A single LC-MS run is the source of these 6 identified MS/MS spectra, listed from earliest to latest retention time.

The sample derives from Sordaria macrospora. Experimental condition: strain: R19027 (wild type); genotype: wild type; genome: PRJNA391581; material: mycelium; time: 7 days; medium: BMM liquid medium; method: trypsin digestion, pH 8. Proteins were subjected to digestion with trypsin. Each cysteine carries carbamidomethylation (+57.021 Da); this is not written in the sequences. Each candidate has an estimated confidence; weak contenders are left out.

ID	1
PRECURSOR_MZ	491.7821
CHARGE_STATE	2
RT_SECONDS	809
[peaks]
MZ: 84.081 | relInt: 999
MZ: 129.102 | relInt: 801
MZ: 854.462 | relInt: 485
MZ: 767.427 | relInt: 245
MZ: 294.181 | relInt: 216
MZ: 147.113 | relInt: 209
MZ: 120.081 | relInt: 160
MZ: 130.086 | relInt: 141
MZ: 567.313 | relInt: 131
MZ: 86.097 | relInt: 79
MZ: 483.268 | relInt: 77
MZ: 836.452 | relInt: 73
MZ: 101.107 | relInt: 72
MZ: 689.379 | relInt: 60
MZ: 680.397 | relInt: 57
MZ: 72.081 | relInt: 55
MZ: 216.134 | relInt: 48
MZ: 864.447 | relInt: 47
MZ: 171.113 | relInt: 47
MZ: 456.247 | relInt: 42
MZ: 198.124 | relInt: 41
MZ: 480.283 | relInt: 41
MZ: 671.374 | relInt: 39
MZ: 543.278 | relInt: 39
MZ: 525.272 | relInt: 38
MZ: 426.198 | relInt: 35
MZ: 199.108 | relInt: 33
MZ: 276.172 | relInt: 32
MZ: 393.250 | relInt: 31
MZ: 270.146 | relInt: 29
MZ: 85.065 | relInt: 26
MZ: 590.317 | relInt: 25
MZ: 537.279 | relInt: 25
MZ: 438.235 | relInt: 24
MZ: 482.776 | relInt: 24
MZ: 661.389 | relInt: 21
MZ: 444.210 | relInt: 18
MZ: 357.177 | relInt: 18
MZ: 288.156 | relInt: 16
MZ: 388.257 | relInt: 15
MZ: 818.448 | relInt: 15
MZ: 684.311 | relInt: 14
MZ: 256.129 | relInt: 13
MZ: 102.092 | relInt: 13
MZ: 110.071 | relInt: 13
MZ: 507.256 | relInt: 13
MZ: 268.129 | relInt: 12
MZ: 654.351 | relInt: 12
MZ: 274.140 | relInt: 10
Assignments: 72.081 (immonium V), 84.081 (immonium K-NH3), 86.097 (immonium L/I), 101.107 (a(1)), 120.081 (immonium F), 129.102 (y(1)-H2O), 130.086 (y(1)-NH3), 147.113 (y(1)), 198.124 (b(2)-H2O), 199.108 (b(2)-NH3), 216.134 (b(2)), 256.129 (internal SSV-H2O), 270.146 (internal SSI-H2O), 274.140 (internal SSV), 276.172 (y(2)-H2O), 288.156 (internal SSI), 294.181 (y(2)), 393.250 (y(3)), 480.283 (y(4)), 482.776 (p-H2O²⁺), 483.268 (p-NH3²⁺), 567.313 (y(5)), 590.317 (b(6)), 661.389 (a(7)), 671.374 (b(7)-H2O), 680.397 (y(6)), 689.379 (b(7)), 767.427 (y(7)), 818.448 (b(8)-H2O), 836.452 (b(8)), 854.462 (y(8))
Interpretation: KSSISSVFK
Confidence: firm, 99%
Precursor error: +0.2 ppm
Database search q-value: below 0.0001
Protein's organism: Sordaria macrospora
Stretches of unproven order: none

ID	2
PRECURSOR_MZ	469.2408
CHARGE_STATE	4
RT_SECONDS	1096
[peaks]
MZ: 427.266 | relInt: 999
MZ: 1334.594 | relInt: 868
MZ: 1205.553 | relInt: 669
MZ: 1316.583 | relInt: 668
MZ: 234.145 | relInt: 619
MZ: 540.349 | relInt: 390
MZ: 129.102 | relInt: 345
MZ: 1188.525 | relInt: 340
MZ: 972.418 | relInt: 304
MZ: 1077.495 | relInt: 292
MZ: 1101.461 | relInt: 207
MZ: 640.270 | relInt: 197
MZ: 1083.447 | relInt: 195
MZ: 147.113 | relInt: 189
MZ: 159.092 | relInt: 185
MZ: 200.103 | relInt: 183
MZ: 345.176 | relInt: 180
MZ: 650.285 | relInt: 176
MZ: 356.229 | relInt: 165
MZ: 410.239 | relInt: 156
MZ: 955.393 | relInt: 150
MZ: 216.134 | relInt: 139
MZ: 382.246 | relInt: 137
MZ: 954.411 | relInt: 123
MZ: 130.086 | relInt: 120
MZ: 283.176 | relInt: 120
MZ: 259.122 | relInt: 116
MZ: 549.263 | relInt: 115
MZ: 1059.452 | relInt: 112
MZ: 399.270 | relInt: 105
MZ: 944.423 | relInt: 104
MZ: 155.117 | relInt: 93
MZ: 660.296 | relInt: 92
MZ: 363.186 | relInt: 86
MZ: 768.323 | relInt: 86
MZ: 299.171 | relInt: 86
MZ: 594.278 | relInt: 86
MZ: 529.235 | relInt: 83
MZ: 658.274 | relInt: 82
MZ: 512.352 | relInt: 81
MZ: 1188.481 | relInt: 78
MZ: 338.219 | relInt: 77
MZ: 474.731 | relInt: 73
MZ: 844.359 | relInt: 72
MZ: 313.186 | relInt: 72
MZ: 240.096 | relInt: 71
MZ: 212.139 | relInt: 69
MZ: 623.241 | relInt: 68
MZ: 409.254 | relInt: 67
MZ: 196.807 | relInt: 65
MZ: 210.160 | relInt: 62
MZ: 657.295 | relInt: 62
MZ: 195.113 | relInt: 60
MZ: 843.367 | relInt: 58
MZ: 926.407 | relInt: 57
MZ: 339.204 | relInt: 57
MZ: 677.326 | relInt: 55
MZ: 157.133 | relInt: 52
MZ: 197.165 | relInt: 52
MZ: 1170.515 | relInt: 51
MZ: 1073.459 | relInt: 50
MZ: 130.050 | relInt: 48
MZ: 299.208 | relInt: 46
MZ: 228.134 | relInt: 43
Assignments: 129.102 (y(1)-H2O), 130.086 (y(1)-NH3), 147.113 (y(1)), 159.092 (immonium W), 200.103 (internal QA), 210.160 (b(2)-H2O), 216.134 (y(2)-H2O), 228.134 (internal VQ), 234.145 (y(2)), 299.171 (internal VQA), 313.186 (internal QAL), 338.219 (b(3)-H2O), 339.204 (b(3)-NH3), 345.176 (y(3)-H2O), 356.229 (b(3)), 363.186 (y(3)), 399.270 (a(4)), 409.254 (b(4)-H2O), 410.239 (b(4)-NH3), 427.266 (b(4)), 474.731 (y(7)²⁺), 512.352 (a(5)), 529.235 (internal QERD), 540.349 (b(5)), 549.263 (y(4)), 594.278 (y(9)-H2O²⁺), 660.296 (y(5)-NH3), 677.326 (y(5)), 1077.495 (y(8)), 1188.525 (y(9)-NH3), 1205.553 (y(9)), 1316.583 (y(10)-H2O), 1334.594 (y(10))
Interpretation: KVQALEQERDQWESK
Confidence: firm, 99%
Precursor error: +0.6 ppm
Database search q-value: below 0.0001
Protein's organism: Sordaria macrospora
Stretches of unproven order: K1-Q3, R9-D10

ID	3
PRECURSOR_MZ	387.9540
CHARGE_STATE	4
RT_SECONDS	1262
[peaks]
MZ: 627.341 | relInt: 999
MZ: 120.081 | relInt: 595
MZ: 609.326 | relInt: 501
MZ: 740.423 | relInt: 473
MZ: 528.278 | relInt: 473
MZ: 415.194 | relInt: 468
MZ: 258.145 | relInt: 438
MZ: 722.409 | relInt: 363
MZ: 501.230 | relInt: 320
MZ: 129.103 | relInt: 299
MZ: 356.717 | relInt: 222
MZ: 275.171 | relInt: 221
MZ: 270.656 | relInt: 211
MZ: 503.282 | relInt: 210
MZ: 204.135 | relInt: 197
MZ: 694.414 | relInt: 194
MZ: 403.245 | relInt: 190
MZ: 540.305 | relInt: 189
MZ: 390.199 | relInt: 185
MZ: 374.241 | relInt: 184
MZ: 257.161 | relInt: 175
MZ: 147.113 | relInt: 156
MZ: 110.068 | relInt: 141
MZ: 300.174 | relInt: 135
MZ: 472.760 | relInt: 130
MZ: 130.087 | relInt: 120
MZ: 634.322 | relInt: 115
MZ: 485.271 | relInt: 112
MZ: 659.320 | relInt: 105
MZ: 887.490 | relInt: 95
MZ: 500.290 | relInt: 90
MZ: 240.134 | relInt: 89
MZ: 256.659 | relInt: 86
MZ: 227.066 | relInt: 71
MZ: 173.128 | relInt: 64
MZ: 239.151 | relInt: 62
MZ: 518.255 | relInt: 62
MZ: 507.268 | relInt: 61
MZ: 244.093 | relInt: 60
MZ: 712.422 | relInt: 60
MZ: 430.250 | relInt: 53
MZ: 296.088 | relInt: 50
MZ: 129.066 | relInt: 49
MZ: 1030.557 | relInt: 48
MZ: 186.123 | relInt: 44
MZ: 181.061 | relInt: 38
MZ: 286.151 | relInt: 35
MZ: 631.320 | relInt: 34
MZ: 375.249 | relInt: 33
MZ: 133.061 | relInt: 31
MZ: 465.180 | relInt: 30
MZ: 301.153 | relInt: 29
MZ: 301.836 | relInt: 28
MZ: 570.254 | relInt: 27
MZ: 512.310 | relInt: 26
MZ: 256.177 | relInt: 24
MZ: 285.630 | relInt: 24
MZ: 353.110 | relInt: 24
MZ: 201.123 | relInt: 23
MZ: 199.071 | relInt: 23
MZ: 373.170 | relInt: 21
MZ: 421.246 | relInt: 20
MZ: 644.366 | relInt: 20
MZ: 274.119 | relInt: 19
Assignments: 120.081 (b(2)-NH3²⁺), 129.103 (y(1)-H2O), 130.087 (y(1)-NH3), 147.113 (y(1)), 173.128 (internal SL-CO), 201.123 (internal SL), 239.151 (b(2)-NH3), 244.093 (internal QD), 256.177 (b(2)), 257.161 (y(2)-H2O), 258.145 (y(2)-NH3), 270.656 (b(4)²⁺), 275.171 (y(2)), 373.170 (y(3)-NH3), 375.249 (a(3)), 390.199 (y(3)), 403.245 (b(3)), 472.760 (b(8)²⁺), 501.230 (y(4)-NH3), 507.268 (b(9)-H2O²⁺), 512.310 (a(4)), 518.255 (y(4)), 540.305 (b(4)), 609.326 (b(5)-H2O), 627.341 (b(5)), 712.422 (a(6)), 722.409 (b(6)-H2O), 740.423 (b(6)), 887.490 (b(7))
Interpretation: RVFHSLFGSQDQK
Confidence: firm, 99%
Precursor error: +1.6 ppm
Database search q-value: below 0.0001
Protein's organism: Sordaria macrospora
Stretches of unproven order: R1-V2
Likely interfering peptide: REEIMEGLGK (3+), giving 204.135 (y(2)), 286.151 (b(2)), 374.241 (y(4)), 415.194 (b(3)), 503.282 (y(5)), 528.278 (b(4)), 634.322 (y(6)), 659.320 (b(5))

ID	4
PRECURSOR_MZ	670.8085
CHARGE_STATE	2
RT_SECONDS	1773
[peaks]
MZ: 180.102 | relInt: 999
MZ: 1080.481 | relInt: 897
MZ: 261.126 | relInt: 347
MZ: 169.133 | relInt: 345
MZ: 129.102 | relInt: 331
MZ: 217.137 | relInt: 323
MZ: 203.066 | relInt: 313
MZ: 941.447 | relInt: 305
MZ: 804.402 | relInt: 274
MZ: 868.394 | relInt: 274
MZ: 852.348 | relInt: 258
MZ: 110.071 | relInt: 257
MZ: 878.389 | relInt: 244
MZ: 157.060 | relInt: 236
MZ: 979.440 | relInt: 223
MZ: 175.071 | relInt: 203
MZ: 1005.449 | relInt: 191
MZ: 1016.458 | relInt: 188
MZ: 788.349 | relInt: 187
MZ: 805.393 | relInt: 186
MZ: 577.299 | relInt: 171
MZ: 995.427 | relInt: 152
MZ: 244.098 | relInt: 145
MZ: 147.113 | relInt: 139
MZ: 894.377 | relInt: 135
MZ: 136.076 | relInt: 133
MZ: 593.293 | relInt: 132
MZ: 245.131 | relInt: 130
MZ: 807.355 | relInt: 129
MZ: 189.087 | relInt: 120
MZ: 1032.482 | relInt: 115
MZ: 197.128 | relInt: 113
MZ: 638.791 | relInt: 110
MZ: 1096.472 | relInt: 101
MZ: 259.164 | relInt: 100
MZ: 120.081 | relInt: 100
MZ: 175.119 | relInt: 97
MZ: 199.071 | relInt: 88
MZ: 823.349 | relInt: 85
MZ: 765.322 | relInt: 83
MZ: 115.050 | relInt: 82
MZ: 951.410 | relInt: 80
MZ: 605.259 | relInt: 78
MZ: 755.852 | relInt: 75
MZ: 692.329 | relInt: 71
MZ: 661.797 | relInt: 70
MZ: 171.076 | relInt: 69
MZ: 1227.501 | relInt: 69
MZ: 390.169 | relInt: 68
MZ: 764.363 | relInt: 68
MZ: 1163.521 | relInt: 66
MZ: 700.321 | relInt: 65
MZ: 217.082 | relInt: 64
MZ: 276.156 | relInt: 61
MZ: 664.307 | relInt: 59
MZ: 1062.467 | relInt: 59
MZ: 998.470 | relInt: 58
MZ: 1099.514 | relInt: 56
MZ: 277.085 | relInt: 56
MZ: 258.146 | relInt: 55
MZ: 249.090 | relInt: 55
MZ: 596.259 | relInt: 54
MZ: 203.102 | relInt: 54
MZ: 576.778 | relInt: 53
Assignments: 129.102 (y(1)-H2O), 147.113 (y(1)), 197.128 (b(2)-CH4SO), 258.146 (y(2)-H2O), 261.126 (b(2)), 276.156 (y(2)), 390.169 (y(3)-NH3), 577.299 (y(5)), 605.259 (y(11)-H2O²⁺), 661.797 (p-H2O²⁺), 692.329 (y(6)), 807.355 (y(7)), 878.389 (y(8)), 979.440 (y(9)), 1062.467 (y(10)-H2O), 1080.481 (y(10)), 1163.521 (y(11)-CH4SO)
Interpretation: IM[+15.9949]TTADDGLMEK
Confidence: firm, 99%
Precursor error: +1.9 ppm
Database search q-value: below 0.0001
Protein's organism: Sordaria macrospora
Stretches of unproven order: I1-M2, G8-M10

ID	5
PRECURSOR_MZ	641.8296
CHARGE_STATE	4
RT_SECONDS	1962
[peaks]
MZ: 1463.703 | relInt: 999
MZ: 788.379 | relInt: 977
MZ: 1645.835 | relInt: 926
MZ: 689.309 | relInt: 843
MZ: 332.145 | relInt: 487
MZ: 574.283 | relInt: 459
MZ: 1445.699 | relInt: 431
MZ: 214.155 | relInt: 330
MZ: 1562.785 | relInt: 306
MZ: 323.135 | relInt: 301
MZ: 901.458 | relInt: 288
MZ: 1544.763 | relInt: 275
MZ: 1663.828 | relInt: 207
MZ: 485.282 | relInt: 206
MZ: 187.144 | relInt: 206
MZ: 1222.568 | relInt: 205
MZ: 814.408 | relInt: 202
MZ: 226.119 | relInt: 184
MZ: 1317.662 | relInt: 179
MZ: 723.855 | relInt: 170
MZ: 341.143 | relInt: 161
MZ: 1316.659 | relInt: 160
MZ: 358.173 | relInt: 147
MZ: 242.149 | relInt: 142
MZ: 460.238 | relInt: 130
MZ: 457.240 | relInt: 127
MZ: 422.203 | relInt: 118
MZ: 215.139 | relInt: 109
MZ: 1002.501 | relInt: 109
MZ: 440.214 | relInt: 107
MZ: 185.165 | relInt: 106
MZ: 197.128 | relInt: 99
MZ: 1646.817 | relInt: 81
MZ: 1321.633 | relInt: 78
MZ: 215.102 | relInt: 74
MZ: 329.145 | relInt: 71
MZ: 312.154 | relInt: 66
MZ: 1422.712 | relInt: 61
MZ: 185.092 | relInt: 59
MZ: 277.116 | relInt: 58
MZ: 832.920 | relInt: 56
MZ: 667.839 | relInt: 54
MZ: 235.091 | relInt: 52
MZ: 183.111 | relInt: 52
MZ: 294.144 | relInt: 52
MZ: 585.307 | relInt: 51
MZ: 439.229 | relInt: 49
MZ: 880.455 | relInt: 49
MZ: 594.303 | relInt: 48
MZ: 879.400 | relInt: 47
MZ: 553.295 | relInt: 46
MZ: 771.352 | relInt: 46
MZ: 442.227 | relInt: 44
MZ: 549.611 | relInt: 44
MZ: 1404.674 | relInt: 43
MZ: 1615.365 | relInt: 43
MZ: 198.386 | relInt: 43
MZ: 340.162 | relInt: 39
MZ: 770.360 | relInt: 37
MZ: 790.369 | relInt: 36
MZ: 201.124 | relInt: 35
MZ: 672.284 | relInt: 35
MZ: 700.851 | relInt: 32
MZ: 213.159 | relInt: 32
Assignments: 183.111 (internal LS-H2O), 185.092 (internal PS), 185.165 (internal LV-CO), 187.144 (internal TL-CO), 197.128 (internal TL-H2O), 201.124 (internal LS), 213.159 (internal LV), 214.155 (a(2)), 215.102 (internal VD), 215.139 (internal TL), 235.091 (y(2)), 242.149 (b(2)), 277.116 (internal FE), 312.154 (b(3)-NH3), 329.145 (internal VDN), 332.145 (y(3)), 358.173 (internal DNK), 439.229 (b(4)-H2O), 440.214 (b(4)-NH3), 442.227 (y(4)-H2O), 457.240 (b(4)), 460.238 (y(4)), 574.283 (y(5)), 585.307 (b(11)-H2O²⁺), 594.303 (b(11)²⁺), 667.839 (b(12)²⁺), 672.284 (y(6)-NH3), 689.309 (y(6)), 723.855 (b(13)-NH3²⁺), 770.360 (y(7)-H2O), 771.352 (y(7)-NH3), 788.379 (y(7)), 880.455 (b(16)-NH3²⁺), 901.458 (y(8)), 1002.501 (y(9)), 1316.659 (b(12)-H2O), 1317.662 (b(12)-NH3), 1445.699 (b(13)-H2O), 1463.703 (b(13)), 1544.763 (b(14)-H2O), 1562.785 (b(14)), 1645.835 (b(15)-H2O), 1646.817 (b(15)-NH3), 1663.828 (b(15))
Interpretation: QLSQKRTGNSSFEVTLVDNKPSE
Confidence: firm, 99%
Precursor error: +0.6 ppm
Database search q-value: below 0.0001
Protein's organism: Sordaria macrospora
Stretches of unproven order: Q1-L2, S3-Q4, K5-S11, S22-E23

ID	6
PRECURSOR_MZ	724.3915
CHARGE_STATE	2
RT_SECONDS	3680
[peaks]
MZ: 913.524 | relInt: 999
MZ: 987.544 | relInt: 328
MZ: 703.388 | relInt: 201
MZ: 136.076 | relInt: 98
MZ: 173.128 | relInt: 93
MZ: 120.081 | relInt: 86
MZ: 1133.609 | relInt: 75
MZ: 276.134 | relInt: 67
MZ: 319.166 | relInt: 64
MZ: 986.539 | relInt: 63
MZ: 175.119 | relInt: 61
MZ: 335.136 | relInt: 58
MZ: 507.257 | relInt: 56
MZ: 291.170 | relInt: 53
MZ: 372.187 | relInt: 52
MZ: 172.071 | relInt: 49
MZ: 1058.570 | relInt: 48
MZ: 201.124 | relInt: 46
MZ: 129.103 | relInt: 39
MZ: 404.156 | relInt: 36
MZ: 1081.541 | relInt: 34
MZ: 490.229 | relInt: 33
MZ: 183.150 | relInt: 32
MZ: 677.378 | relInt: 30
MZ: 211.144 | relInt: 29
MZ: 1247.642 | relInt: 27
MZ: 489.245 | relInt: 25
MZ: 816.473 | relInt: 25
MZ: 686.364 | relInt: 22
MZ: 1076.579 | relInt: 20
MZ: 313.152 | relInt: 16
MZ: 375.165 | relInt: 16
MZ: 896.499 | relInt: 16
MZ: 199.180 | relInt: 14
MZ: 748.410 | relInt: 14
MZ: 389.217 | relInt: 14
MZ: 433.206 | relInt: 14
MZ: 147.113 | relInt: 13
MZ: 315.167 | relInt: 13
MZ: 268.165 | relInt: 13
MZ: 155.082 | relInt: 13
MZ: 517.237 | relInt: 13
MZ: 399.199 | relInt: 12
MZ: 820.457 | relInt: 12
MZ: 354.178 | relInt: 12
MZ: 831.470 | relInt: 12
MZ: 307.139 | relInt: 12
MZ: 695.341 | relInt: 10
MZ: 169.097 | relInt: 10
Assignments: 120.081 (immonium F), 136.076 (immonium Y), 155.082 (internal PG), 172.071 (internal NG), 173.128 (a(2)), 175.119 (y(1)), 183.150 (internal PL-CO), 201.124 (b(2)), 211.144 (internal PL), 268.165 (internal LPG), 276.134 (internal GAF), 315.167 (b(3)), 335.136 (internal NGY), 354.178 (b(4)-H2O), 372.187 (b(4)), 517.237 (b(5)-H2O), 686.364 (y(7)-NH3), 703.388 (y(7)), 816.473 (y(8)), 896.499 (y(9)-NH3), 913.524 (y(9)), 1076.579 (y(10)), 1133.609 (y(11)), 1247.642 (y(12))
Interpretation: SINGYPLPGGAFVR
Confidence: firm, 99%
Precursor error: +4.5 ppm
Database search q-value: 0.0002
Protein's organism: Sordaria macrospora
Stretches of unproven order: S1-I2, P8-V13